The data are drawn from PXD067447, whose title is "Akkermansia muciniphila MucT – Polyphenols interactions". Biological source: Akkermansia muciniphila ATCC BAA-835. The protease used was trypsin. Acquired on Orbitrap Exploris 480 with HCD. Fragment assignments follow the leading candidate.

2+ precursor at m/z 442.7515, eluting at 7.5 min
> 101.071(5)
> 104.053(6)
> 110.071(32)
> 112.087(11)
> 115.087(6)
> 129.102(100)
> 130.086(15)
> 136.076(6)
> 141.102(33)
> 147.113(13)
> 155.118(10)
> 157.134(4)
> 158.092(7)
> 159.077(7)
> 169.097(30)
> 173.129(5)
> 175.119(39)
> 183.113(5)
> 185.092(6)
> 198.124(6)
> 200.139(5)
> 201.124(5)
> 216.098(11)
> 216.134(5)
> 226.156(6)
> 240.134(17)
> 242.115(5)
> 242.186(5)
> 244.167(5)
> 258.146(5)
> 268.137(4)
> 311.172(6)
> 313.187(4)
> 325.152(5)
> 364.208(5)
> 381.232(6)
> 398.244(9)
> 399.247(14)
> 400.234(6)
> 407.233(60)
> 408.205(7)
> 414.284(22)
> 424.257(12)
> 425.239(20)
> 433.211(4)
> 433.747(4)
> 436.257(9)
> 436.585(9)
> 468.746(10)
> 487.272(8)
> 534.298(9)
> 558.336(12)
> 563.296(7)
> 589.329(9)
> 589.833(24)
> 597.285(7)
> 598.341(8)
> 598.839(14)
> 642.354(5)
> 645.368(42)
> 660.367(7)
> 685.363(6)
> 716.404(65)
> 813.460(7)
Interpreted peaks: {"147.11": "y1", "244.17": "y2", "558.34": "y5", "645.37": "y6", "716.40": "y7", "813.46": "y8", "407.23": "y8²⁺", "169.10": "b2", "240.13": "b3", "129.10": "y1-H2O", "130.09": "y1-NH3", "226.16": "y2-H2O", "141.10": "a2", "433.75": "parent-H2O²⁺", "112.09": "immonium R-NH3"}
Ranking:
- APASASRPK | high, 99%
Modifications: none
Formula: C37H65N13O12
Monoisotopic mass: 883.4876 Da
Precursor error: +1.0 ppm
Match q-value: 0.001
Source protein: DUF4398 domain-containing protein (Amuc_1904, B2UNK2)
Species: Akkermansia muciniphila
Peptide ends: one end was not made by the enzyme